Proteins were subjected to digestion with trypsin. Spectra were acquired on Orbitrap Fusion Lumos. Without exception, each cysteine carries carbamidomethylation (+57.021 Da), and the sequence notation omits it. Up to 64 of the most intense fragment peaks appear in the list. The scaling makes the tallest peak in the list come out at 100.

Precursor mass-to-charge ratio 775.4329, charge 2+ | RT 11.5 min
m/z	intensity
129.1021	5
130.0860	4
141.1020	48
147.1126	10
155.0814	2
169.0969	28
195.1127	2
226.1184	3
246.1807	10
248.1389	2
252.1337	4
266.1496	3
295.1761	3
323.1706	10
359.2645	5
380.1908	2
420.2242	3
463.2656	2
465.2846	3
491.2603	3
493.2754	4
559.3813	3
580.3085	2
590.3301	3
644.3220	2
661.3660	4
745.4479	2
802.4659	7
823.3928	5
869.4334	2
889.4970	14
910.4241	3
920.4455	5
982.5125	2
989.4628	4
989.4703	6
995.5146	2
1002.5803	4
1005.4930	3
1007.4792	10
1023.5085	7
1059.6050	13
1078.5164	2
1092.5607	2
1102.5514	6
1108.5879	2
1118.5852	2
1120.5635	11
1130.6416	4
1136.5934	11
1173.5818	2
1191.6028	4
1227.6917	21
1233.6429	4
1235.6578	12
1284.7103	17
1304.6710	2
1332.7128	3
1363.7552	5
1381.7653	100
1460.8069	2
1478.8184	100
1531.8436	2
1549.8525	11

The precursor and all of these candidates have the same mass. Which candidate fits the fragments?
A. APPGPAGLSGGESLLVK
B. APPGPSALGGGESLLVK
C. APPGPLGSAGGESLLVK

A. Matched ions (b and y): 23 for A, 18 for B and 19 for C.

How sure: 0.99
Fragment ions: y16 at 1478.8184, y15 at 1381.7653, a2 at 141.1020, b2 at 169.0969, y13 at 1227.6917, y14 at 1284.7103, y9 at 889.4970, y11 at 1059.6050, precursor at 1549.8525, y2 at 246.1807, b4 at 323.1706, y1 at 147.1126, y8 at 802.4659, y3 at 359.2645, y1-H2O at 129.1021, y15-H2O at 1363.7552, b14 at 1191.6028, y12 at 1130.6416, PGPAGL internal at 493.2754, PPG internal at 252.1337, y10 at 1002.5803, y1-NH3 at 130.0860, b8 at 661.3660, y5 at 559.3813, a4 at 295.1761, b3 at 266.1496, GPA internal at 226.1184, b5 at 420.2242, b6 at 491.2603, b14-H2O at 1173.5818, PG internal at 155.0814, b13 at 1078.5164, a6 at 463.2656, b3-H2O at 248.1389, PGPAG internal at 380.1908, PP internal at 195.1127, y7 at 745.4479, b15 at 1304.6710, y16-H2O at 1460.8069